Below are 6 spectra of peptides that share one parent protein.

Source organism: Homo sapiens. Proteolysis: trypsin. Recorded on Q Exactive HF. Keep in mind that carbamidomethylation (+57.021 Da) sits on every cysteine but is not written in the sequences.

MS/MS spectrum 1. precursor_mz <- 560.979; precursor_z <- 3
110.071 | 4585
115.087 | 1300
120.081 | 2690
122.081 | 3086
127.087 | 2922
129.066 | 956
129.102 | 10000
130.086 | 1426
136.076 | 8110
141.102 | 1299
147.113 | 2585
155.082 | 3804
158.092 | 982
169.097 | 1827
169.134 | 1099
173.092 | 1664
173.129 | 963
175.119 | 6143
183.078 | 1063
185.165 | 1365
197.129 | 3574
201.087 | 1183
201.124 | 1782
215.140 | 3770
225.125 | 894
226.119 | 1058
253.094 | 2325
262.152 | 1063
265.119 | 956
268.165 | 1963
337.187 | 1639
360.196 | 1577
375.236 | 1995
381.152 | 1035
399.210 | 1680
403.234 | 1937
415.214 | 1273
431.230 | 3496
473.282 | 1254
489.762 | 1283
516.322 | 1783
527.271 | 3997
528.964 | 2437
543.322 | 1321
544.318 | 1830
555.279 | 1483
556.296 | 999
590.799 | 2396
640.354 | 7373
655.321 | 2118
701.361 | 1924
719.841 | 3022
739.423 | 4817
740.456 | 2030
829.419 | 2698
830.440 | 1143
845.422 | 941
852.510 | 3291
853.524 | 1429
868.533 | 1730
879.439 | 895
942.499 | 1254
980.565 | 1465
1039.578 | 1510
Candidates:
1) GPAKSPYQLVLQHSR [almost certain]
Fragment ions: Imm-H 110.071, a2 127.087, Imm-Y 136.076, b2 155.082, y1-NH3 158.092, b4-NH3²⁺ 169.097, y1 175.119, b3 226.119, y2 262.152, b4-NH3 337.187, y3 399.210, b8²⁺ 415.214, y4 527.271, y5 640.354, b7 701.361, y6 739.423, b8 829.419, y7 852.510, b9 942.499, y8 980.565

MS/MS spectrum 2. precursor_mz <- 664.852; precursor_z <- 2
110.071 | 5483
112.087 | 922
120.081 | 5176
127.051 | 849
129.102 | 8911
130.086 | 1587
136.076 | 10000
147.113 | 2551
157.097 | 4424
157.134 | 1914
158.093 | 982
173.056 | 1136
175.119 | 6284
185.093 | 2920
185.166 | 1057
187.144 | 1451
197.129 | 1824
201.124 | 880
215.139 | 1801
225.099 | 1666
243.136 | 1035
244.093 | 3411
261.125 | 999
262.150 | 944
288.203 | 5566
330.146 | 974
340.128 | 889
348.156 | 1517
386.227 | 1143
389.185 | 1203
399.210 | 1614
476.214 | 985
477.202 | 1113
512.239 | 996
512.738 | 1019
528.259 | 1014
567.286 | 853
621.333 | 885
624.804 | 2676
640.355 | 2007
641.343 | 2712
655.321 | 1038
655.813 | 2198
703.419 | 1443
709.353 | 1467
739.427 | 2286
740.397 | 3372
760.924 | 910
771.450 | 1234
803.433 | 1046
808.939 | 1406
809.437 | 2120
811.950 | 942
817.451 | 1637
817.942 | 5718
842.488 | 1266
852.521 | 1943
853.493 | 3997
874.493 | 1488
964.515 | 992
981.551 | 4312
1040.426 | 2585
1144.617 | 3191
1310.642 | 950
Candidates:
1) SPYQLVLQ[Deamidated]HSR [almost certain]
Fragment ions: Imm-H 110.071, Imm-R-NH3 112.087, Imm-Y 136.076, a2 157.097, y1-NH3 158.093, y1 175.119, b2 185.093, y2 262.150, b3-H2O 330.146, b3 348.156, internal PYQ 389.185, y3 399.210, b4 476.214, y4 528.259, y10²⁺ 621.333, y5 641.343, y6 740.397, y7 853.493, y8-NH3 964.515, y8 981.551, y9 1144.617

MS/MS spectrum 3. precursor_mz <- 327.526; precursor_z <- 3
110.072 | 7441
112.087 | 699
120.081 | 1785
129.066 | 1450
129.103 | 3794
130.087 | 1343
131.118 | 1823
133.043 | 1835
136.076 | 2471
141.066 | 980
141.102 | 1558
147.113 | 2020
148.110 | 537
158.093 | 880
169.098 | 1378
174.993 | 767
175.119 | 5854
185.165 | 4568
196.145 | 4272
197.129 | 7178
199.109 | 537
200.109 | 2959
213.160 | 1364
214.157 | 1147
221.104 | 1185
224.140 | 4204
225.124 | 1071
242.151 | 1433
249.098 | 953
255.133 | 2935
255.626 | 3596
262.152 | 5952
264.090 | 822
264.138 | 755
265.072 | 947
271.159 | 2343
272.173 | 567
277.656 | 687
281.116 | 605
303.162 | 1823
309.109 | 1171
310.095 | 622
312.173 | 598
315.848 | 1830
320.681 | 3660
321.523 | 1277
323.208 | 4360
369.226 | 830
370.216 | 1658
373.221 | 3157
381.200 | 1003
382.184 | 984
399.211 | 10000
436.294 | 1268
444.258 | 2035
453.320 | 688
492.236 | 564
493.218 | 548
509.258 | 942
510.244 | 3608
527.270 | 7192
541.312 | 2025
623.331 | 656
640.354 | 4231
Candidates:
1) QLVLQHSR [almost certain]
Fragment ions: Imm-H 110.072, Imm-R-NH3 112.087, y1-NH3 158.093, y1 175.119, internal LV-CO 185.165, y3²⁺ 200.109, internal LV 213.160, a2 214.157, b2-H2O 224.140, b2-NH3 225.124, b2 242.151, y4-H2O²⁺ 255.133, y4-NH3²⁺ 255.626, y2 262.152, y4²⁺ 264.138, y5²⁺ 320.681, precursor-H2O³⁺ 321.523, b3-H2O 323.208, y6²⁺ 370.216, y3-H2O 381.200, y3-NH3 382.184, y3 399.211, b4-H2O 436.294, y4-H2O 509.258, y4-NH3 510.244, y4 527.270, y5-NH3 623.331, y5 640.354

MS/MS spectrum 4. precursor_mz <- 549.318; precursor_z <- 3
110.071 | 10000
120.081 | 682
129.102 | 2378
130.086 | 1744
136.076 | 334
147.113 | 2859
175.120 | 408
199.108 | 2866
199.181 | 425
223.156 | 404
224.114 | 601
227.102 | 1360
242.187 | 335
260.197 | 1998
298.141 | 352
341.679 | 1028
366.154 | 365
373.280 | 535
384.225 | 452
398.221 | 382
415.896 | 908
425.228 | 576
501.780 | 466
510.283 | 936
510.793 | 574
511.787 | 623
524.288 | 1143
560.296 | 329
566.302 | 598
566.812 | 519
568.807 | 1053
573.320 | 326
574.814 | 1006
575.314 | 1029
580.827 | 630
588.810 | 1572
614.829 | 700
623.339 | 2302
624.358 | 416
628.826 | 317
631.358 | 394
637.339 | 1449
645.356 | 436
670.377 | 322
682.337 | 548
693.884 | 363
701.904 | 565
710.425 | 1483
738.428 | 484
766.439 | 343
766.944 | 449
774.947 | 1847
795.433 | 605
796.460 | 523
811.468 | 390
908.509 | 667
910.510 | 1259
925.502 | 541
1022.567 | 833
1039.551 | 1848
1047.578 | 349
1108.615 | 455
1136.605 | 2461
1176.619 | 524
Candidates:
1) PEALRDLLNNHILK [almost certain]
Fragment ions: Imm-H 110.071, y1-H2O 129.102, y1-NH3 130.086, y1 147.113, a2 199.108, b2 227.102, y2-H2O 242.187, y2 260.197, b3 298.141, b6²⁺ 341.679, internal NNH 366.154, y3 373.280, b7²⁺ 398.221, b9²⁺ 511.787, b10-NH3²⁺ 560.296, b10²⁺ 568.807, b11-NH3²⁺ 628.826, b11²⁺ 637.339, b12²⁺ 693.884, y12²⁺ 710.425, y6 738.428, y13-NH3²⁺ 766.439, y13-NH3²⁺ isotope 766.944, y13²⁺ 774.947, b7 795.433, b9 1022.567, a10 1108.615, b10 1136.605

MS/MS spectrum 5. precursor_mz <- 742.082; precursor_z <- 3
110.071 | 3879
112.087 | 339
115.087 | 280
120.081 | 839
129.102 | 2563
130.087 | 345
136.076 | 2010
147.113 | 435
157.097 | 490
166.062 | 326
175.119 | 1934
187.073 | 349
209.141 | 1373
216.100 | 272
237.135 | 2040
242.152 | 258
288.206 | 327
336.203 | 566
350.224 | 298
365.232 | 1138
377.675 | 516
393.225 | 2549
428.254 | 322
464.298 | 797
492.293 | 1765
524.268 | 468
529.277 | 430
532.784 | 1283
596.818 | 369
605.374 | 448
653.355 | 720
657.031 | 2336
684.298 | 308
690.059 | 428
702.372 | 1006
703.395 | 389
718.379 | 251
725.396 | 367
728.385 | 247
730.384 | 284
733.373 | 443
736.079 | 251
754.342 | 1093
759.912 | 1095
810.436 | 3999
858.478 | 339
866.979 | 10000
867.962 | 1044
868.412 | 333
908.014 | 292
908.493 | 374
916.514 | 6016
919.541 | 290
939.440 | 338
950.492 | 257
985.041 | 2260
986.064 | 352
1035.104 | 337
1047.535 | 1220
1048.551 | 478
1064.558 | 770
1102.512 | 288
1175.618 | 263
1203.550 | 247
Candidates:
1) GVVHVITNVLQPPANRPQER [almost certain]
Fragment ions: Imm-H 110.071, Imm-R-NH3 112.087, a2 129.102, b2 157.097, y1 175.119, internal VH-CO 209.141, internal TN 216.100, internal VH 237.135, internal LQ 242.152, internal VVH 336.203, a4 365.232, b4 393.225, internal VITN 428.254, a5 464.298, b5 492.293, y9-NH3²⁺ 524.268, y4 529.277, y9²⁺ 532.784, y10²⁺ 596.818, b6 605.374, y11²⁺ 653.355, y17³⁺ 657.031, precursor-H2O³⁺ 736.079, y13²⁺ 759.912, y14²⁺ 810.436, y15²⁺ 866.979, y16²⁺ 916.514, b9 919.541, y17²⁺ 985.041, y9-NH3 1047.535, y9 1064.558

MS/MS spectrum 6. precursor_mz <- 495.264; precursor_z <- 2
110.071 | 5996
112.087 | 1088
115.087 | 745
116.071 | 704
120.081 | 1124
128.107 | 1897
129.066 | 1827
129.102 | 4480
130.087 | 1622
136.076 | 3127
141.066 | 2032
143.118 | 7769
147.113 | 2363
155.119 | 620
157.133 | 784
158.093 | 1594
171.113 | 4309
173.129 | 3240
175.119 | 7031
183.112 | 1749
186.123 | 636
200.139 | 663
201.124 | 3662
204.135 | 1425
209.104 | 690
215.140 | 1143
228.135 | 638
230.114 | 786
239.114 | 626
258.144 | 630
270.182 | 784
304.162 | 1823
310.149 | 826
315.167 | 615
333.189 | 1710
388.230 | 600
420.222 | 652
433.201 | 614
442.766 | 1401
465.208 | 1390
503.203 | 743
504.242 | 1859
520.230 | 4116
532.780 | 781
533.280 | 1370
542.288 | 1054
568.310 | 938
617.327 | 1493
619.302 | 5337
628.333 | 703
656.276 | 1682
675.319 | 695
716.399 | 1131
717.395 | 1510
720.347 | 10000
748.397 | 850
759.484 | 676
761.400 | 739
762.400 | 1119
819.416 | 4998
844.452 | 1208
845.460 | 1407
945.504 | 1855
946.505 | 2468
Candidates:
1) GIVTVNCAR [almost certain]
Fragment ions: Imm-R-NH3 112.087, a2 143.118, y1-NH3 158.093, b2 171.113, y1 175.119, b3 270.182, y5²⁺ 310.149, internal TVN 315.167, y4-NH3 503.203, y4 520.230, y5 619.302, y6 720.347, y7 819.416

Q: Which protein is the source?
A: Transforming growth factor-beta-induced protein ig-h3 (TGFBI, Q15582).

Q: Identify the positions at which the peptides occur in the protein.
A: GPAKSPYQLVLQHSR (24-38), SPYQLVLQHSR (28-38), QLVLQHSR (31-38), GIVTVNCAR (208-216), PEALRDLLNNHILK (300-313), GVVHVITNVLQPPANRPQER (623-642).

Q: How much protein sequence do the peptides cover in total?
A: The protein has 683 residues and they cover 58 of them (8%).